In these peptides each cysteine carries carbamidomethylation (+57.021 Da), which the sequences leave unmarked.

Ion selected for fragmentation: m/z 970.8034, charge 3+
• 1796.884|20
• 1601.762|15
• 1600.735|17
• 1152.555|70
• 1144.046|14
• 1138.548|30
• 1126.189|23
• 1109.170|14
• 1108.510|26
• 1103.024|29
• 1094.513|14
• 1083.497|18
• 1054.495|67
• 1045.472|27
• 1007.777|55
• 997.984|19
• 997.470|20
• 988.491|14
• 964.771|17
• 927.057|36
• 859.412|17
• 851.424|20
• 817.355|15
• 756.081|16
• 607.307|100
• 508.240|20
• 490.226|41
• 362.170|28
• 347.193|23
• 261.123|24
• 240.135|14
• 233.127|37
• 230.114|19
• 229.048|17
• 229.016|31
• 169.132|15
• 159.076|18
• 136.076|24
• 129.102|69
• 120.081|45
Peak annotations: y4 at 347.193, y6 +PY at 607.307, b4 at 508.240, b7 +PVF at 851.424, b14++ at 859.412, b16++ +FE at 997.470, b17++ +N at 1054.495, b18++ +P at 1103.024, b19++ +V at 1152.555, b2-H2O at 240.135, b4-H2O at 490.226, b17-H2O++ at 1045.472, b18-NH3++ at 1094.513, b19-NH3++ at 1144.046, TG internal at 159.076, TGA internal at 230.114, YP-CO internal at 233.127, YP internal at 261.123, PYT internal at 362.170, F immonium at 120.081, Y immonium at 136.076
Call: KESYPVFYLFRDGDFENPVPYTGAV
Confidence in the match: good, 90%
Not ruled out: none close
Chemical formula: C138H192N30O40
Calculated mass: 2909.3912 Da
Intensity explained: 59%
Bonds covered: 8 of 24
Residues whose order the peaks leave open: K1-Y4, P5-F7, Y8-D14, F15-E16, P20-Y21, T22-V25

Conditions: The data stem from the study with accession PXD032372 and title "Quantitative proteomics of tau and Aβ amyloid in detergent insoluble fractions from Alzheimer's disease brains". In terms of species, the sample is from Homo sapiens. Digestion was done with Lys-N. Setup: Orbitrap Eclipse, HCD.